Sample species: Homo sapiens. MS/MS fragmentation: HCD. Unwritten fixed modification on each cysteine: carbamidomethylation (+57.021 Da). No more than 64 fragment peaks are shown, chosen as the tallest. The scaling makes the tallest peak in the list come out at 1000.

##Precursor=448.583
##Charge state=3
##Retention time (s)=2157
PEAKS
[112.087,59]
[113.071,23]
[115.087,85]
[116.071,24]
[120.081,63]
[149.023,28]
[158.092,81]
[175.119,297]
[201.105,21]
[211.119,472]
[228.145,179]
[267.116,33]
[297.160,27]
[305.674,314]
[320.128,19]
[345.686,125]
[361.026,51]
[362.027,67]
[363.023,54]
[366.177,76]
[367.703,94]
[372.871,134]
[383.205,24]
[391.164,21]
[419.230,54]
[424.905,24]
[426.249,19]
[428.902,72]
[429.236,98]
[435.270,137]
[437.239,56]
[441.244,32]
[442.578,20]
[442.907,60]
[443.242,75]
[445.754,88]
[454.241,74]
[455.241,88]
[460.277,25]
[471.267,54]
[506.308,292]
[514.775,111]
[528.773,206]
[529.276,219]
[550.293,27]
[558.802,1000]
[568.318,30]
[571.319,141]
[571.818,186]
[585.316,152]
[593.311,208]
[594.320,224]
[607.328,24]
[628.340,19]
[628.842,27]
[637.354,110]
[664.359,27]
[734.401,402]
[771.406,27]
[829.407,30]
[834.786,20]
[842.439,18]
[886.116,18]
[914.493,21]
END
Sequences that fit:
  ARPERPMAFLR [99%]
Modified residues: none; Chemical formula: C59H98N20O14S; Share of listed intensity explained: 75%; Bonds covered: 9 of 10; From protein: cAMP-dependent protein kinase type I-alpha regulatory subunit (PRKAR1A, P10644); Position in protein: 41-51; Species: Homo sapiens; Observed mass: 1342.727 Da; Residues the ladder does not order: P3-E4
Peak annotations: 112.087 [imm(R-NH3)], 120.081 [imm(F)], 158.092 [y1-NH3], 175.119 [y1], 211.119 [b2-NH3], 228.145 [b2], 297.160 [b5-NH3^2], 305.674 [b5^2], 345.686 [b6-NH3^2], 367.703 [y6^2], 372.871 [y9^3], 383.205 [RPE internal], 424.905 [y10^3], 435.270 [y3], 437.239 [y7-NH3^2], 442.578 [precursor-H2O^3], 442.907 [precursor-NH3^3], 443.242 [precursor-NH3^3 13C], 445.754 [y7^2], 454.241 [b4], 455.241 [b8^2], 506.308 [y4], 528.773 [b9^2], 529.276 [b9^2 13C], 550.293 [y9-NH3^2], 558.802 [y9^2], 585.316 [b10^2], 593.311 [b5-NH3], 628.340 [y10-NH3^2], 628.842 [y10-NH3^2 13C], 637.354 [y5], 734.401 [y6]